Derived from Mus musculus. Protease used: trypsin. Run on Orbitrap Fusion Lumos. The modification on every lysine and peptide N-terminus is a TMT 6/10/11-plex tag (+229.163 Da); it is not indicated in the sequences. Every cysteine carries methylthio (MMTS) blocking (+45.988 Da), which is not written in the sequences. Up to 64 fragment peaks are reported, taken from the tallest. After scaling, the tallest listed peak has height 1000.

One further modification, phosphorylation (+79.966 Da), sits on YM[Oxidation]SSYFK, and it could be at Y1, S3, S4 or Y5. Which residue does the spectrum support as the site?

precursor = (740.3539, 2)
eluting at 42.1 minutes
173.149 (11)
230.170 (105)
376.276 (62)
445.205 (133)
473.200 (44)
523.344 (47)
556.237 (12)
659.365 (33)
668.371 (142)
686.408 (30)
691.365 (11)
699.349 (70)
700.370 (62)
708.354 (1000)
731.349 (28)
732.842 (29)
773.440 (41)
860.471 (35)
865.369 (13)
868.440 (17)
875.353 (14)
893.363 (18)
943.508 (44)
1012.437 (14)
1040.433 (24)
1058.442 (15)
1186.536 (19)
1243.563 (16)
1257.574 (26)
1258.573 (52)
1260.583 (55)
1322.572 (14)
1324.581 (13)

The modification resides on Y1; written in full, Y[Phospho]M[Oxidation]SSYFK. The assignment to Y1 agrees with b1+ at 473.200 and y5+ at 860.471, while the assignment to S3 does not. The modification must be on Y1, not on S4, to fit b1+ at 473.200, y4+ at 773.440 and y5+ at 860.471. b1+ at 473.200, y4+ at 773.440 and y5+ at 860.471 can be explained by Y1 but not by Y5.

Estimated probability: 0.98
Matched peaks: y1+ 376.276 | y2+ 523.344 | y3+ 686.408 | y4+ 773.440 | y5+ 860.471 | b1+ 473.200 | y6-CH4SO+ 943.508 | b2-CH4SO+ 556.237 | b5-CH4SO+ 893.363 | b6-CH4SO+ 1040.433 | a1+ 445.205 | precursor-H3PO4++ 691.365 | precursor-CH4SO++ 708.354 | precursor-H2O++ 731.349 | whole tag 230.170